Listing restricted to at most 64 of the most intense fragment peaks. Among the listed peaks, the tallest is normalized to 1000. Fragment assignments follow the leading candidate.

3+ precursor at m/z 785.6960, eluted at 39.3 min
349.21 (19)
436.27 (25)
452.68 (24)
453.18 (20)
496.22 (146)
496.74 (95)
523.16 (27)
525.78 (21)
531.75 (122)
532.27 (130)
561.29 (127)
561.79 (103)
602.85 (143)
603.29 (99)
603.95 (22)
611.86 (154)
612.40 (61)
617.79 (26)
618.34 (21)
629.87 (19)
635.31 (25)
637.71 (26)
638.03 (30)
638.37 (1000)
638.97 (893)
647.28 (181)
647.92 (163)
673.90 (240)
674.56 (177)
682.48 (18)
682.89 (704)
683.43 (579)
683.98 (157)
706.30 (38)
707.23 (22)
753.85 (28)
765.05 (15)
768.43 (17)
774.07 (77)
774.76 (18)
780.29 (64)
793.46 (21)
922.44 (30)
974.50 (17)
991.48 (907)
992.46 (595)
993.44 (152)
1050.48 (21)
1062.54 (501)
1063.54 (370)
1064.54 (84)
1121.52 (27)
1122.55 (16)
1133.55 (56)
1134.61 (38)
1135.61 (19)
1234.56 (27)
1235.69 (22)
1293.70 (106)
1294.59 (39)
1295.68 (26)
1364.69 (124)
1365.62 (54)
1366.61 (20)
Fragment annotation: 349.21 = y3, 436.27 = y4, 496.22 = y9++, 531.75 = y10++, 561.29 = b9++, 602.85 = b10-H2O++, 611.86 = b10++, 617.79 = y12++, 635.31 = b4, 638.37 = b11-H2O++, 647.28 = b11++, 673.90 = b12-H2O++, 682.89 = b12++, 683.43 = y6, 706.30 = b5, 707.23 = b5 iso1, 780.29 = y7, 793.46 = b6, 922.44 = b7, 991.48 = y9, 992.46 = y9 iso1, 1050.48 = b8, 1062.54 = y10, 1063.54 = y10 iso1, 1121.52 = b9, 1122.55 = b9 iso1, 1133.55 = y11, 1134.61 = y11 iso1, 1234.56 = y12, 1235.69 = y12 iso1, 1293.70 = b11, 1294.59 = b11 iso1, 1364.69 = b12, 1365.62 = b12 iso1
Candidate sequences:
1. (+304.21)-DSGAASEQATAAPNPC(+57.02)SSSSR | 0.99
Mods: a TMTpro tag on the N-terminus and carbamidomethylation on C16 | Formula: C86[13C]7H152N28[15N]2O39S | Theoretical neutral mass: 2354.0729 Da | Precursor error: -2.9 ppm | Bonds covered: 13 of 20 | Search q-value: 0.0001 | Protein match: Lipase maturation factor 2 (LMF2, Q9BU23) | Organism: Homo sapiens | Neutral mass: 2354.066 Da | Order taken from the database: D1-A4, P13-N14, C16-S17, S19-R21

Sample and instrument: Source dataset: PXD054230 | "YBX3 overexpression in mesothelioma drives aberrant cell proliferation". The sample is from Homo sapiens. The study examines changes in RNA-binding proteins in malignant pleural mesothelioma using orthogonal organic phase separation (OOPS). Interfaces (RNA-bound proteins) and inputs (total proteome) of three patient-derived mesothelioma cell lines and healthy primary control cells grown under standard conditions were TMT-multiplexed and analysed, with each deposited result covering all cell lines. Conditions of this sample: material: cultured cells; mixed conditions: mesothelioma patient-derived cell lines 7T, 8T, 13T and healthy primary control cells. The proteins underwent trypsin digestion. Data were collected with CID fragmentation on Orbitrap Fusion Lumos. MS2 resolution: low (0.5 m/z tolerance).